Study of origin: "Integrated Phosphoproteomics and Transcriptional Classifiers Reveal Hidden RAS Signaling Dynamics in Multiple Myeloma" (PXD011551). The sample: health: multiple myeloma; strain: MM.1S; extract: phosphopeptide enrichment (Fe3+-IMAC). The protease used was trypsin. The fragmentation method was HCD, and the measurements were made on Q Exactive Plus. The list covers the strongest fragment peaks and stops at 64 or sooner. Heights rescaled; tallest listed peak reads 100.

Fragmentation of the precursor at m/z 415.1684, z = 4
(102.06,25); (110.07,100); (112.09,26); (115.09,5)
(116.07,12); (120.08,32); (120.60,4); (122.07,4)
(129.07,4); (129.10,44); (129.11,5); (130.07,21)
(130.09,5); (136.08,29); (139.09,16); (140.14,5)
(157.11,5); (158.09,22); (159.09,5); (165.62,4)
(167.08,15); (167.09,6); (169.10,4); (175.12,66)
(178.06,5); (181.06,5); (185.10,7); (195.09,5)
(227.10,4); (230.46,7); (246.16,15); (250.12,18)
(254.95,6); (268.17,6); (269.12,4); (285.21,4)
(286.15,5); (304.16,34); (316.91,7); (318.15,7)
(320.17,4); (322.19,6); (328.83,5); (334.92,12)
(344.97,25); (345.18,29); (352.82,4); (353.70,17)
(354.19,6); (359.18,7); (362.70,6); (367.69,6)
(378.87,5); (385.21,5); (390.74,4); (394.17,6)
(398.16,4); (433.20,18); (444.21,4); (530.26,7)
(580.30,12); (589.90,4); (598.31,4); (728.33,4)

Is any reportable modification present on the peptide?
Yes, it carries phosphorylation on S3 and phosphorylation on S8.

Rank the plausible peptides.
1. KRS(+79.97)WGHES(+79.97)PEER - 0.99

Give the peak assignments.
{"imm. E": 102.06, "imm. H": 110.07, "imm. R-NH3": 112.09, "imm. R": 129.11, "y1-H2O": 157.11, "y1-NH3": 158.09, "imm. W": 159.09, "y1": 175.12, "b2-NH3": 268.17, "b2": 285.21, "y2-H2O": 286.15, "y2": 304.16, "b6-H3PO4 2+": 367.69, "y3": 433.20, "y4": 530.26, "y6-H3PO4": 728.33}

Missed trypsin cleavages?
2 missed: after K1 and R2.

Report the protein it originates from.
G patch domain-containing protein 8 (GPATCH8, Q9UKJ3), residues 1007 to 1018.